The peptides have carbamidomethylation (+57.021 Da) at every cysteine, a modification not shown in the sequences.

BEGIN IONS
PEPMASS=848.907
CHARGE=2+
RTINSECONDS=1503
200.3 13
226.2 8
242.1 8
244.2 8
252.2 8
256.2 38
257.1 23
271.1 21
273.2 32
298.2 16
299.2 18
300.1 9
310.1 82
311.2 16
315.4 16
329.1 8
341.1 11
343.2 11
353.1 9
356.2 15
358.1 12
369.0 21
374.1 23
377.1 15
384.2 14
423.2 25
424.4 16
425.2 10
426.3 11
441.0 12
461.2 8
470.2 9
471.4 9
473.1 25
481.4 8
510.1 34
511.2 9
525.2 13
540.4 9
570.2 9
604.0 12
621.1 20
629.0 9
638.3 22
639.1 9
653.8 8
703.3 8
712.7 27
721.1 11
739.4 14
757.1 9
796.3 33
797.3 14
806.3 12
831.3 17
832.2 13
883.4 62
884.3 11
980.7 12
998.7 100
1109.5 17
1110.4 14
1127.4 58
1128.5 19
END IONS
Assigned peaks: 310.1 is y2 +YK, 510.1 is y4 +SI, 638.3 is y5 +Q, 739.4 is y6 +T, 883.4 is y8 +SG, 1127.4 is y10 +EN(deam), 256.2 is b3 +LAA, 384.2 is b4 +Q, 570.2 is b6 +GE, 356.2 is a4, 423.2 is y3 or b5-H2O, 796.3 is y7 or b8-H2O, 511.2 is y4 13C, 1128.5 is y10 13C
Proposed peptides:
* LAAQGEEN(deam)SGTQSIYK 95%
Formula: C71H113N19O29; Matched intensity: 36%; Bond coverage: 8 of 15; Protein match: Uncharacterized oxidoreductase YkwC (ykwC, O34948); Species: Bacillus subtilis; Residues whose order the peaks leave open: L1-A3, G5-E6, E7-N8, S9-G10, S13-I14, Y15-K16

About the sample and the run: organism=Bacillus subtilis subsp. subtilis NCIB 3610 = ATCC 6051 = DSM 10. Recorded for this sample: strain: NCIB 3610; material: pellicle biofilm cells; time: 32 h. The proteins had been digested by trypsin. Tandem mass spectra were obtained by HCD. Fragment m/z values are accurate only to about 0.5.